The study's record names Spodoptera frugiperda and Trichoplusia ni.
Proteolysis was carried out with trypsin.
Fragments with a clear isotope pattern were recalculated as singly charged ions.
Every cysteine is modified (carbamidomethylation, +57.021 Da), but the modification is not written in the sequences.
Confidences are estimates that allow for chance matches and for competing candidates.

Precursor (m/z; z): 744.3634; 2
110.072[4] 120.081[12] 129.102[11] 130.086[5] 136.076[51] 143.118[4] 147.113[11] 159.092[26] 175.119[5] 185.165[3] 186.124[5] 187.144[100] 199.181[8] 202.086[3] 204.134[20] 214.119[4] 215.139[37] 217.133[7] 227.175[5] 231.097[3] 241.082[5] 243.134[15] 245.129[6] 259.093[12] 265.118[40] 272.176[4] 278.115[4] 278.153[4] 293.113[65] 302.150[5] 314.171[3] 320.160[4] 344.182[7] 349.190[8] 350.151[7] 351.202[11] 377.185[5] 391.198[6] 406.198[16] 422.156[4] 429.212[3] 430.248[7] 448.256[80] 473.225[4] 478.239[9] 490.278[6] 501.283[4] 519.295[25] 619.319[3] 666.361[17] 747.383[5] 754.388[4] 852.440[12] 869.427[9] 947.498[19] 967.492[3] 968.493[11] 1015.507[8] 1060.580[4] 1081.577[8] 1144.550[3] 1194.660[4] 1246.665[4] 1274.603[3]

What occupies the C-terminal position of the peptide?
Lysine (K).

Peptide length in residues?
12 residues in total.

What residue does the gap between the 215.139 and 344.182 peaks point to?
Gap 129.043: glutamate (E), residue mass 129.043.

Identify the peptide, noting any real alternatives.
#1 TLEEYWFAPFGK (firm)

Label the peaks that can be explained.
imm F = 120.081, y1-H2O = 129.102, y1-NH3 = 130.086, imm Y = 136.076, y1 = 147.113, imm W = 159.092, y2-H2O = 186.124, a2 = 187.144, y2 = 204.134, b2 = 215.139, int. PF-CO = 217.133, int. EE-CO = 231.097, int. EE-H2O = 241.082, int. LE = 243.134, int. PF = 245.129, int. EE = 259.093, int. EY-CO = 265.118, int. EY = 293.113, int. PFG = 302.150, b3 = 344.182, int. YW = 350.151, y3 = 351.202, int. EEY = 422.156, y4-H2O = 430.248, y4 = 448.256, b4 = 473.225, y5 = 519.295, y6 = 666.361, y7 = 852.440, y8 = 1015.507, y9 = 1144.550

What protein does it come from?
Ceramide synthase 6 isoform X1 (LOC118275076, A0A9R0DTN8, Spodoptera frugiperda), residues 57 to 68 (shared; other genes: 1).

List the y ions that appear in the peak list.
y1, y2, y3, y4, y5, y6, y7, y8 and y9.